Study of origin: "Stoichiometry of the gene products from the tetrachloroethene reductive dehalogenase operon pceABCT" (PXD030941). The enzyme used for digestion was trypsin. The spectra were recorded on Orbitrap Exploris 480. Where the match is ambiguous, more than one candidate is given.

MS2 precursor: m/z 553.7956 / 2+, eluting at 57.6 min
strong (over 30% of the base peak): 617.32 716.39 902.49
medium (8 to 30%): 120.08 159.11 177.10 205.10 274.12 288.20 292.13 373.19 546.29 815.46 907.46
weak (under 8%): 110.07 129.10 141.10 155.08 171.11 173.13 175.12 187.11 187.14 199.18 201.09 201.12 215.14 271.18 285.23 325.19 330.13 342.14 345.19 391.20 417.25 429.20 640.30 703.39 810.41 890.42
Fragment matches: F immonium at 120.08, int. SV-28 at 159.11, int. VA at 171.11, y1 at 175.12, a2 at 177.10, int. SV at 187.11, int. AE at 201.09, b2 at 205.10, y2-17 at 271.18, b3-18 at 274.12, y2 at 288.20, b3 at 292.13, int. AEE at 330.13, b4-18 at 373.19, b4 at 391.20, y3 at 417.25, int. VAEE at 429.20, y4 at 546.29, y5 at 617.32, y6 at 716.39, y7 at 815.46, y8 at 902.49
Call: GFSVVAEEIR
Posterior probability: 0.99
Modifications: none
Error: -0.1 ppm
Matched intensity: 83%
Bond coverage: 8 of 9
Observed mass: 1105.577 Da